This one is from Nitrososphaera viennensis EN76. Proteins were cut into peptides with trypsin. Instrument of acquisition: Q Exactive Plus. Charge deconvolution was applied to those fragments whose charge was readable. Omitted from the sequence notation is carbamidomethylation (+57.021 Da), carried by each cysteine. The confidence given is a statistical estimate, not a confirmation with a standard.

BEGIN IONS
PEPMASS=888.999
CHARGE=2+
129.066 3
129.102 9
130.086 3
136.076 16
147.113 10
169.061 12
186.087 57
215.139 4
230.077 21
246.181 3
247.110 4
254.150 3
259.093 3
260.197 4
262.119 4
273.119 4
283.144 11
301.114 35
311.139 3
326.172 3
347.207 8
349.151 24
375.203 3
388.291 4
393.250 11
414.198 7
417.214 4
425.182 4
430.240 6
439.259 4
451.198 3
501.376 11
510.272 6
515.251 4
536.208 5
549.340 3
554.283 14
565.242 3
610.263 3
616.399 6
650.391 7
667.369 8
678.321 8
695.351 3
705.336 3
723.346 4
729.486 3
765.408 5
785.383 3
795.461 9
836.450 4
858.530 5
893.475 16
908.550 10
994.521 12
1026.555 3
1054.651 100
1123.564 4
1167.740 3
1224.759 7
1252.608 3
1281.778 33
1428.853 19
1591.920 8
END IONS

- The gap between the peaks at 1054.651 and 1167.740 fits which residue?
  The residue mass of leucine or isoleucine (L/I) is 113.084, which matches the gap of 113.089.

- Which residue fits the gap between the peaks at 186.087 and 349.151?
  Taking the difference yields 163.064, in agreement with tyrosine (Y), residue mass 163.063.

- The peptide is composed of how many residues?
  Residue count: 16.

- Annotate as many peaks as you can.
  147.113 y1; 260.197 y2; 388.291 y3; 501.376 y4; 616.399 y5; 729.486 y6; 858.530 y7; 1054.651 y9; 1167.740 y10; 1224.759 y11; 1281.778 y12; 1428.853 y13; 1591.920 y14; 186.087 b2; 349.151 b3; 610.263 b6; 723.346 b7; 129.102 y1-H2O; 130.086 y1-NH3; 169.061 b2-NH3; 705.336 b7-H2O; 695.351 a7; 262.119 internal-FGG; 283.144 internal-YF-CO; 311.139 internal-YF; 326.172 internal-PVE; 375.203 internal-FGGI; 425.182 internal-YFGG; 554.283 internal-PVELD; 667.369 internal-PVELDL; 136.076 imm Y

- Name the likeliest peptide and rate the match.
  GQYFGGIPVELDLKLK
Est. probability: 99%
Alternatives: none

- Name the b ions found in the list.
  b2, b3, b6 and b7.